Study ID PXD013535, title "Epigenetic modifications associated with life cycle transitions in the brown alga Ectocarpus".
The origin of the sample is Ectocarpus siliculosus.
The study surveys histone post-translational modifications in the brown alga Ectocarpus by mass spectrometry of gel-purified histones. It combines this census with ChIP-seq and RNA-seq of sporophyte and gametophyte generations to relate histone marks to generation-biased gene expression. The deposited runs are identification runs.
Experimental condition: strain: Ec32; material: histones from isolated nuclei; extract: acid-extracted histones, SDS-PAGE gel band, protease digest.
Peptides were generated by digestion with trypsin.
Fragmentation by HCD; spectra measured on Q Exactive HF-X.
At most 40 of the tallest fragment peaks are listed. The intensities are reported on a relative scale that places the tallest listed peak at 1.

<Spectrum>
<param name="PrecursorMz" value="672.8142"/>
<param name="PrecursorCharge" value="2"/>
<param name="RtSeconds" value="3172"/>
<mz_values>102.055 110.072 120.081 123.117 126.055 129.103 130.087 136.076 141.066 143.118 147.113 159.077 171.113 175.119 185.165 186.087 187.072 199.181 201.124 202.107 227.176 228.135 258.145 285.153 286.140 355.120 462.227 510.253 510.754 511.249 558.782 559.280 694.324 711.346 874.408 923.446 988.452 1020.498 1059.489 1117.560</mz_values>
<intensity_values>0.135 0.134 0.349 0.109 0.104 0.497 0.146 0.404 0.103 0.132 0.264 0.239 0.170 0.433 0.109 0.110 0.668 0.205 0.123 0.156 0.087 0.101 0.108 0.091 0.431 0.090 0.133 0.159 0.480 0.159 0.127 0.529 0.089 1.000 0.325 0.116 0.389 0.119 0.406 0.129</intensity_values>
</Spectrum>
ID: GEVANYPYFER (almost certain, 99%)
Mods: none
Molecular formula: C62H85N15O19
Mass error: -0.6 ppm
Matched intensity: 56%
Bonds covered: 6 of 10
Taxon: Ectocarpus siliculosus
Stretches of unproven order: G1-E2, P7-E10
Ions assigned: 175.119 [y1]; 711.346 [y5]; 874.408 [y6]; 988.452 [y7]; 1059.489 [y8]; 187.072 [b2]; 286.140 [b3]; 694.324 [y5-NH3]; 159.077 [a2]; 258.145 [a3]; 143.118 [int(VA-CO)]; 171.113 [int(VA)]; 186.087 [int(AN)]; 102.055 [imm. E]; 120.081 [imm. F]; 136.076 [imm. Y]